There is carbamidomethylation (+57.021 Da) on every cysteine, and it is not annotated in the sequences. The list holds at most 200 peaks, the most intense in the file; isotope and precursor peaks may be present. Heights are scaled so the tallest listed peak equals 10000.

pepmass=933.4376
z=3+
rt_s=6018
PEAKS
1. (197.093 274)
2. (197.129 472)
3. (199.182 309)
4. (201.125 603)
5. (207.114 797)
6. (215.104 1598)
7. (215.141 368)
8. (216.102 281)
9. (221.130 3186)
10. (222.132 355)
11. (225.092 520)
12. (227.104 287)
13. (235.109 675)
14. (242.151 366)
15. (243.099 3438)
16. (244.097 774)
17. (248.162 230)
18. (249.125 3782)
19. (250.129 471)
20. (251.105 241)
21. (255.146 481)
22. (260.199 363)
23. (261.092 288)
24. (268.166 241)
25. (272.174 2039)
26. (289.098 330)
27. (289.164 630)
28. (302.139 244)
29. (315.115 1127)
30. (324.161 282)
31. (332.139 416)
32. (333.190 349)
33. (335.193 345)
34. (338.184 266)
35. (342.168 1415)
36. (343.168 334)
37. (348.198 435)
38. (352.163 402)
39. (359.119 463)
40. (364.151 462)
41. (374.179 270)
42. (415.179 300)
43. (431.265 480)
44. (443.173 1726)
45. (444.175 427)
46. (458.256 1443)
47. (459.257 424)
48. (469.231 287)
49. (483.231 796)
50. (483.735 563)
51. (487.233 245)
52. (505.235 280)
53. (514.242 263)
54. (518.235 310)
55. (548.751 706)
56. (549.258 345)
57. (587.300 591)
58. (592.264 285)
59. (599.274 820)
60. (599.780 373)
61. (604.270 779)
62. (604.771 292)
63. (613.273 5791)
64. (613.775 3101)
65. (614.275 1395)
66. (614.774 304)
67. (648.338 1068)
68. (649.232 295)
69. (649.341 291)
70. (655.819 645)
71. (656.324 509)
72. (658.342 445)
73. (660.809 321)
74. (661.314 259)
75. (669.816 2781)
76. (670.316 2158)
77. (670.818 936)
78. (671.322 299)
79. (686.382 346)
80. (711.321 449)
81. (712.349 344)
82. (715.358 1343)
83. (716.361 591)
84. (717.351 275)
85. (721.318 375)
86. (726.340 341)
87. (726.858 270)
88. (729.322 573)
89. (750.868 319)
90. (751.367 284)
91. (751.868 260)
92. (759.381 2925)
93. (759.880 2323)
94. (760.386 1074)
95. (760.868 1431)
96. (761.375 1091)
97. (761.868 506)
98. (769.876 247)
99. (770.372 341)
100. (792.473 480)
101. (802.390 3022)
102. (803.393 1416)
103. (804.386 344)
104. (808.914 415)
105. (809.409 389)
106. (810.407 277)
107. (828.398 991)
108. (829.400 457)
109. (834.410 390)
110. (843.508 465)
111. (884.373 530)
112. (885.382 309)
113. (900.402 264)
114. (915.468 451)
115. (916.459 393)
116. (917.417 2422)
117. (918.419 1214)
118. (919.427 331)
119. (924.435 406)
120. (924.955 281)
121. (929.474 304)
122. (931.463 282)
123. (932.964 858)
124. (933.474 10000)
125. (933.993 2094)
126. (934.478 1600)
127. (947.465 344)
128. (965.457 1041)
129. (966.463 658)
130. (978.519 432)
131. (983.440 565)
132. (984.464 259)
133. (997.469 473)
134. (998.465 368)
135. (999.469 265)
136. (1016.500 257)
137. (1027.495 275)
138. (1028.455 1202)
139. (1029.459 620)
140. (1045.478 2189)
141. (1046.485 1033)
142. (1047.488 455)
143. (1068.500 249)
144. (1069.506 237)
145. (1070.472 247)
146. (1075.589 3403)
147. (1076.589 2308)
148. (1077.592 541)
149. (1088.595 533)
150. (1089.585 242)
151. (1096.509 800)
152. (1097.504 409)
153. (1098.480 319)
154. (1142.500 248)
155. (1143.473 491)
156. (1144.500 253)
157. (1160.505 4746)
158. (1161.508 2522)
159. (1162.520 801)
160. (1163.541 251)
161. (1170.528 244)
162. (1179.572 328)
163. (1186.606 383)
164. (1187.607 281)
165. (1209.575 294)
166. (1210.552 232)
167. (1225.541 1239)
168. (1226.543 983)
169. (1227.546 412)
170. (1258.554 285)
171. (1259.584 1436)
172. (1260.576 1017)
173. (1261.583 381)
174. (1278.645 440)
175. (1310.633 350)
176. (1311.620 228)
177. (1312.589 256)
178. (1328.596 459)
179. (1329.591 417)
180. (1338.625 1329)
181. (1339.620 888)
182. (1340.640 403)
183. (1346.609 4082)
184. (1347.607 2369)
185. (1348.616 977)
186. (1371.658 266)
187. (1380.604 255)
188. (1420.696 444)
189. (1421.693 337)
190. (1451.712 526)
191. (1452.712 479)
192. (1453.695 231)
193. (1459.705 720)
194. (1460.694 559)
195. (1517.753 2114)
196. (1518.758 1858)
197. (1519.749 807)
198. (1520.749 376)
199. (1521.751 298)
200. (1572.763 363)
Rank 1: [Carbamyl]-AEVYSHVHMELISVDQDSGAEWPR
Confidence: fairly high
Alternative assignments: none close
PTMs: carbamylation on the N-terminus
Formula: C121H180N34O41S
Theoretical neutral mass: 2797.2766 Da
Precursor mass error: +5.1 ppm
Share of listed intensity explained: 27%
Backbone bonds with an ion: 15 of 23
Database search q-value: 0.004
Neutral mass: 2797.291 Da
Peaks accounted for: 1160.51 [y10], 1346.61 [y12], 802.39 [y7], 1161.51 [y10 isotope], 917.42 [y8], 1347.61 [y12 isotope], 1045.48 [y9], 272.17 [y2], 458.26 [y3], 1259.58 [y11], 803.39 [y7 isotope], 715.36 [y6], 918.42 [y8 isotope], 1028.46 [y9-NH3], 1046.49 [y9 isotope], 1260.58 [y11 isotope], 1348.62 [y12 2nd isotope], 1162.52 [y10 2nd isotope], 244.10 [b2], 1459.71 [y13], 1029.46 [y9-NH3 isotope], 587.30 [y4], 716.36 [y6 isotope], 1143.47 [y10-NH3], 255.15 [y2-NH3], 1328.60 [y12-H2O], 1047.49 [y9 2nd isotope], 658.34 [y5], 459.26 [y3 isotope], 1329.59 [y12-H2O isotope], 1261.58 [y11 2nd isotope], 1572.76 [y14], 770.37 [b13++], 919.43 [y8 2nd isotope], 216.10 [a2], 505.24 [internal-HVHM], 374.18 [internal-MEL], 726.86 [b12++], 900.40 [y8-NH3], 514.24 [y9-H2O++], 1312.59 [b23++], 1142.50 [y10-H2O], 487.23 [internal-VYSH], 302.14 [internal-SVD]

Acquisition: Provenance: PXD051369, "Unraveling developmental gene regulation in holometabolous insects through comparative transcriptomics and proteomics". This one is from Bombyx mori. Sample conditions: material: whole animal; time: egg, freshly laid (white); stage: egg. For digestion, trypsin was used. Which instrument and fragmentation? Orbitrap Exploris 480 and HCD.